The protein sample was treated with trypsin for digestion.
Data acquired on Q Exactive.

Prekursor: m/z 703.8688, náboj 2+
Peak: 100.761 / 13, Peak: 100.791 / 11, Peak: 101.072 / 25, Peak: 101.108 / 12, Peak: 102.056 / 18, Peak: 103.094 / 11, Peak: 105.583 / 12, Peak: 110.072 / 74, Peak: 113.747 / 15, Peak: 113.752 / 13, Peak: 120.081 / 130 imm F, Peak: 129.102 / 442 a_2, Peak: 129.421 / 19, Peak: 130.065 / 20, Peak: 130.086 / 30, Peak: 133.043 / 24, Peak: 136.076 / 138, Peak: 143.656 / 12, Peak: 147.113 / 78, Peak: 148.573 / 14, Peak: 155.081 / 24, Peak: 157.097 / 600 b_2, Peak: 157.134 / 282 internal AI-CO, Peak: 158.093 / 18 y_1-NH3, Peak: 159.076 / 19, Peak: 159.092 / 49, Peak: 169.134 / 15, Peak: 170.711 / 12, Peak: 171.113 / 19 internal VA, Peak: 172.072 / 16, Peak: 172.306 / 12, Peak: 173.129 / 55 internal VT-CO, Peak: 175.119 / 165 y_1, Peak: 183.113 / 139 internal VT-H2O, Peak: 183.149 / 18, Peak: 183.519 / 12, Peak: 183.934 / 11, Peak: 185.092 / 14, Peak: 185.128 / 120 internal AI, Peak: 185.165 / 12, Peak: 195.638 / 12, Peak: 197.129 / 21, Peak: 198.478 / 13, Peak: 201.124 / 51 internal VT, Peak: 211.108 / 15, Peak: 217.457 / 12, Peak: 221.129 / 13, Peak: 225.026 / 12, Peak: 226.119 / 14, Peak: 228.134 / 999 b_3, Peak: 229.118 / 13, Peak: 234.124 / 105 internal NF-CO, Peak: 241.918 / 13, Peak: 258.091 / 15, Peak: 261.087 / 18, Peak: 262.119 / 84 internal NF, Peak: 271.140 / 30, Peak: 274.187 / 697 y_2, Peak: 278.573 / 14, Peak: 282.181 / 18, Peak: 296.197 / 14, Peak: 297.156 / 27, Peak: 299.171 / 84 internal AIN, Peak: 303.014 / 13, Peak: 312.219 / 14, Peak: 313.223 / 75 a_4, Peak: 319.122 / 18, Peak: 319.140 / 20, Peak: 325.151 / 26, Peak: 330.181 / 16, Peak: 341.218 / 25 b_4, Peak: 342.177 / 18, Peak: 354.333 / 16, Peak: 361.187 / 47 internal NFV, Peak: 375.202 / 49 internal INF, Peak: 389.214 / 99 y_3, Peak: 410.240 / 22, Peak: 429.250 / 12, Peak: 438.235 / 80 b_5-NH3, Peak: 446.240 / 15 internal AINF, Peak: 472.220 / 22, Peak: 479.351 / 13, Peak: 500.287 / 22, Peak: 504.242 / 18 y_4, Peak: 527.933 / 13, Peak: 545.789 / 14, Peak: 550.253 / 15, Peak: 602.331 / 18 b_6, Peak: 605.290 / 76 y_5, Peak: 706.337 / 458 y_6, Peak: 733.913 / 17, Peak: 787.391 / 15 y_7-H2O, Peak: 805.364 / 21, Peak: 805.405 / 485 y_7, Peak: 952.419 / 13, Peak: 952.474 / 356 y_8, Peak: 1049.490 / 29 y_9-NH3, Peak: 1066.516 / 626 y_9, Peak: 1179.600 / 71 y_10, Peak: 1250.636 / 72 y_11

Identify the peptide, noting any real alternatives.
GVAINFVTTDDVR (confidence 99%)

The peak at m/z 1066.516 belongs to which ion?
The peak at m/z 1066.516 is the ion y_9, which here means the last 9 residues (NFVTTDDVR), charge 1+.

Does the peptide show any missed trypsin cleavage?
No, none.

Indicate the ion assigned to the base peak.
m/z 228.134 is identified as b_3, representing the first 3 residues (GVA), charge 1+.